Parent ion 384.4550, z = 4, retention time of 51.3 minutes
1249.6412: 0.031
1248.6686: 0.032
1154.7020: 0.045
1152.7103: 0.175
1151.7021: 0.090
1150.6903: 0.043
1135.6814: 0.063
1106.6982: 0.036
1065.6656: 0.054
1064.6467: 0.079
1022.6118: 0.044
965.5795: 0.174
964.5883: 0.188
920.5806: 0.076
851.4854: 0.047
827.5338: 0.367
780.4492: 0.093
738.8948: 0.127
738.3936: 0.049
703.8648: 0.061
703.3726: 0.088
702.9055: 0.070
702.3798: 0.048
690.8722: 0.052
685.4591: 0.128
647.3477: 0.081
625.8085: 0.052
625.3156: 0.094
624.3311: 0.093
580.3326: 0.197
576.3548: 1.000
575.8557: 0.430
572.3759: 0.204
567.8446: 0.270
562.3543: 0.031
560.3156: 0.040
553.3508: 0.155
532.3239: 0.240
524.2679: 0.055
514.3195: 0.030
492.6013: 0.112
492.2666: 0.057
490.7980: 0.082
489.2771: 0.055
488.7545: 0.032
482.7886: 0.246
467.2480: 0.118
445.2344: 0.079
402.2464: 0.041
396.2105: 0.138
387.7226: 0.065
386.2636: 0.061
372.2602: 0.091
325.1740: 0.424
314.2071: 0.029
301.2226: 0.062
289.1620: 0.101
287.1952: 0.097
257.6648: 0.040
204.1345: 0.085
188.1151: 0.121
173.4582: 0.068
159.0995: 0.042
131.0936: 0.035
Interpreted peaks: z1 +K 131.0936, z2 +R 287.1952, z3 +V 386.2636, z4 +Q 514.3195, z4++ 257.6648, z5++ +L 314.2071, z6++ +M(ox) 387.7226, z7++ +D 445.2344, z8++ +S 488.7545, z9++ +A 524.2679, z11++ +LS 624.3311, z12++ +R 702.3798, c2 +DR 289.1620, c3 +L 402.2464, c4 +S 489.2771, c5 +A 560.3156, c6 +S 647.3477, c11++ 625.3156, z11+H 1248.6686
Peptide matches: {"DRLSASDM(ox)LQVRK": "99%"}
Chemical formula: C62H111N21O22S | Precursor error: -1.6 ppm | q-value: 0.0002 | Species: Mus musculus | Measured neutral mass: 1533.791 Da | Residues the ladder does not order: none

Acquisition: The biological source of the sample is Mus musculus. Conditions of this sample: run type: fraction series; strain: C57BL/6; material: hippocampus; extract: synaptosome fraction; treatment: DSSO cross-linking; fraction: SCX fraction 18. The peptides come from proteins digested with trypsin. Instrument used: LTQ Orbitrap Elite. Fragmentation used: ETD.